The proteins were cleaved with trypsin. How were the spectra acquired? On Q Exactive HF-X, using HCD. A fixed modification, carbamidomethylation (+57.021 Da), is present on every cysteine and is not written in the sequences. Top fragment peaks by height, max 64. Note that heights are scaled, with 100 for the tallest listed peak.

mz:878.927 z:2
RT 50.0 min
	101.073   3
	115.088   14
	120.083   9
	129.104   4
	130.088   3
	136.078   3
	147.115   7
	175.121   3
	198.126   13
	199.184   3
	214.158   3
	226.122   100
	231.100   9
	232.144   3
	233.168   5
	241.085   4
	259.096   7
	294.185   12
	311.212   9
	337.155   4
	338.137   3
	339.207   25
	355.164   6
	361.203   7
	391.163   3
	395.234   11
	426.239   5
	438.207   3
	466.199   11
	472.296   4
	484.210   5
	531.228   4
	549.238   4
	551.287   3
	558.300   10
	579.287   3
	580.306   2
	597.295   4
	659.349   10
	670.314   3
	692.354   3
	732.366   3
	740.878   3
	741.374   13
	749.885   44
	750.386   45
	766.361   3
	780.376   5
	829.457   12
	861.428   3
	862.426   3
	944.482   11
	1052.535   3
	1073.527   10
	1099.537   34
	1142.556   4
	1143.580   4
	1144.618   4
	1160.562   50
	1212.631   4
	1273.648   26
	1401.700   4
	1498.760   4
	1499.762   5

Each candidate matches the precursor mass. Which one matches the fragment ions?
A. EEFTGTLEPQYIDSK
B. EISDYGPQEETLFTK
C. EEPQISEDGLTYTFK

Select C (EEPQISEDGLTYTFK).

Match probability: 0.99
Labelled peaks:
101.073 Q immonium
120.083 F immonium
129.104 y(1)-18
130.088 y(1)-17
136.078 Y immonium
147.115 y(1)
198.126 int PQ-28
226.122 int PQ
231.100 a(2)
241.085 b(2)-18
259.096 b(2)
294.185 y(2)
337.155 int EPQ-18
338.137 b(3)-18
339.207 int PQI
355.164 int EPQ
395.234 y(3)
426.239 int PQIS
466.199 b(4)-18
484.210 b(4)
558.300 y(4)
579.287 b(5)-18
597.295 b(5)
659.349 y(5)
670.314 int PQISED
692.354 y(12)-18^2+
740.878 y(13)-18^2+
741.374 y(13)-17^2+
749.885 y(13)^2+
750.386 y(13)^2+ isotope
829.457 y(7)
944.482 y(8)
1073.527 y(9)
1142.556 y(10)-18
1160.562 y(10)
1273.648 y(11)
1401.700 y(12)
1498.760 y(13)
1499.762 y(13) isotope